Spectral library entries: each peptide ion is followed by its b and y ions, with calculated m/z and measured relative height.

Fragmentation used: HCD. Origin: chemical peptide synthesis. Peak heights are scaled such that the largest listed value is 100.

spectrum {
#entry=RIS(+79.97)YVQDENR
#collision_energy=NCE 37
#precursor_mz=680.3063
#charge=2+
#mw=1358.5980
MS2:
175.119 47 <y1>
270.192 21 <b2>
289.162 81 <y2>
418.204 100 <y3>
533.231 10 <y4>
661.290 15 <y5>
699.323 4 <b5>
760.358 18 <y6>
923.422 34 <y7>
942.408 3 <b7>
1071.451 5 <b8>
}

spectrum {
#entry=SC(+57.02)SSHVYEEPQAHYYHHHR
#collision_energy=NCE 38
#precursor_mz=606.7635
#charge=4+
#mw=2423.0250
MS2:
175.119 100 <y1>
225.122 16 <y3^2+>
248.070 29 <b2>
293.651 8 <y4^2+>
312.178 81 <y2>
449.237 77 <y3>
456.715 13 <y6^2+>
525.244 36 <y7^2+>
559.193 33 <b5>
560.763 42 <y8^2+>
586.296 67 <y4>
658.261 49 <b6>
659.272 13 <b16^3+>
673.318 98 <y10^2+>
749.359 76 <y5>
802.361 14 <y12^2+>
821.325 14 <b7>
883.893 42 <y13^2+>
912.422 94 <y6>
933.427 27 <y14^2+>
1049.481 42 <y7>
1079.410 10 <b9>
1120.518 31 <y8>
}

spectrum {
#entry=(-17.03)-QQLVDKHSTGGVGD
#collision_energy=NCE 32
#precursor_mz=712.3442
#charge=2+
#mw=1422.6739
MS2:
134.045 10 <y1>
191.066 31 <y2>
240.098 52 <b2>
290.135 11 <y3>
353.182 100 <b3>
404.178 6 <y5>
452.250 14 <b4>
460.235 5 <b8^2+>
505.225 5 <y6>
510.759 5 <b9^2+>
536.257 5 <y11^2+>
539.270 8 <b10^2+>
567.781 14 <b11^2+>
592.799 10 <y12^2+>
617.315 15 <b12^2+>
645.826 7 <b13^2+>
729.316 14 <y8>
857.411 16 <y9>
919.463 10 <b8>
972.438 42 <y10>
1071.506 8 <y11>
1134.554 17 <b11>
1184.591 6 <y12>
}

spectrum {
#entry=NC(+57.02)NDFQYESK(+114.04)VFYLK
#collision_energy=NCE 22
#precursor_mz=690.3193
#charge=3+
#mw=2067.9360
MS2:
147.113 15 <y1>
260.197 12 <y2>
275.081 44 <b2>
389.124 4 <b3>
423.260 17 <y3>
456.271 7 <y6^2+>
499.787 24 <y7^2+>
504.151 11 <b4>
564.308 15 <y8^2+>
570.329 27 <y4>
645.840 40 <y9^2+>
651.219 10 <b5>
669.397 26 <y5>
709.869 12 <y10^2+>
750.315 4 <b11^2+>
779.278 23 <b6>
783.404 21 <y11^2+>
823.849 3 <b12^2+>
840.917 29 <y12^2+>
897.938 100 <y13^2+>
905.380 2 <b13^2+>
911.535 6 <y6>
942.341 9 <b7>
961.923 2 <b14^2+>
977.954 16 <y14^2+>
998.567 23 <y7>
1071.384 5 <b8>
1127.609 13 <y8>
1290.673 8 <y9>
1418.731 1 <y10>
}

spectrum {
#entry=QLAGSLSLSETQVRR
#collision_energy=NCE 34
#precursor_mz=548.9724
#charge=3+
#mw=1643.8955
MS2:
175.119 13 <y1>
242.150 7 <b2>
313.187 3 <b3>
330.201 5 <y5^2+>
438.238 7 <y7^2+>
494.780 8 <y8^2+>
538.296 39 <y9^2+>
594.838 22 <y10^2+>
638.354 18 <y11^2+>
659.395 2 <y5>
666.865 55 <y12^2+>
702.384 100 <y13^2+>
735.899 1 <b14^2+>
758.926 9 <y14^2+>
875.469 2 <y7>
}

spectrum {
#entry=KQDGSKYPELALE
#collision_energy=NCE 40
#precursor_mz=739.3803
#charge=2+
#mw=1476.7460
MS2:
148.060 88 <y1>
257.161 29 <b2>
261.145 100 <y2>
372.188 35 <b3>
404.203 9 <b7^2+>
429.209 12 <b4>
452.730 3 <b8^2+>
516.241 38 <b5>
517.251 18 <b9^2+>
573.793 9 <b10^2+>
609.312 9 <b11^2+>
671.361 15 <y6>
807.400 44 <b7>
834.424 6 <y7>
904.452 6 <b8>
1033.495 12 <b9>
1146.579 6 <b10>
1217.616 6 <b11>
}

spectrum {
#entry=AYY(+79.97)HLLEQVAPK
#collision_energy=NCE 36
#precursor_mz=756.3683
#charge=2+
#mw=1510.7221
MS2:
147.113 21 <y1>
235.108 12 <b2>
244.166 100 <y2>
315.203 24 <y3>
414.271 4 <y4>
478.137 16 <b3>
485.707 5 <b7^2+>
517.803 5 <y9^2+>
542.330 5 <y5>
549.736 7 <b8^2+>
615.196 29 <b4>
639.318 5 <y10^2+>
671.372 7 <y6>
720.850 2 <y11^2+>
728.280 34 <b5>
784.456 13 <y7>
841.364 23 <b6>
897.540 9 <y8>
970.407 24 <b7>
1034.599 4 <y9>
1098.466 24 <b8>
1197.534 10 <b9>
1268.571 5 <b10>
}